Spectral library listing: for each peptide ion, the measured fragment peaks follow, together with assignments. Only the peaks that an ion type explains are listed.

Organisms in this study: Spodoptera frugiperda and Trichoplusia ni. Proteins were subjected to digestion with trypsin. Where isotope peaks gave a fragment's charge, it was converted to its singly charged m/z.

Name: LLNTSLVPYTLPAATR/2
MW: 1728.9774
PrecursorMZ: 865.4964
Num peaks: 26
199.181 3 a2
216.098 3 NT internal
227.175 3 b2
284.160 2 TSL-H2O internal
302.171 1 TSL internal
341.218 2 b3
416.215 1 LNTS internal
497.277 1 y5-H2O
498.264 3 y5-NH3
511.283 5 b5-H2O
515.290 6 y5
529.299 2 b5
610.358 1 y6-H2O
611.346 3 y6-NH3
624.366 3 b6-H2O
628.380 2 y6
724.428 1 b7-NH3
729.429 1 y7
971.534 1 y9-H2O
972.520 2 y9-NH3
989.542 100 y9
1088.610 22 y10
1201.693 8 y11
1288.720 7 y12
1389.771 3 y13
1503.812 1 y14
Match confidence: 0.99

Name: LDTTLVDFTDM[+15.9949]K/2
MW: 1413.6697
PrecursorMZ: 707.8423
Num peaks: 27
120.081 10 imm. F
129.102 20 y1-H2O
147.113 13 y1
185.092 30 TT-H2O internal
201.124 41 a2
203.102 11 TT internal
215.140 13 TL internal
229.118 85 b2
230.149 14 y2-CH4SO
294.148 67 y2
312.156 15 b3-H2O
330.167 16 b3
345.178 13 y3-CH4SO
409.174 33 y3
413.203 60 b4-H2O
431.214 12 b4
446.224 11 y4-CH4SO
510.222 45 y4
526.286 13 b5-H2O
657.295 41 y5
772.318 85 y6
807.387 96 y7-CH4SO
871.387 100 y7
920.474 56 y8-CH4SO
984.469 75 y8
1085.526 18 y9
1186.553 11 y10
Match confidence: 0.99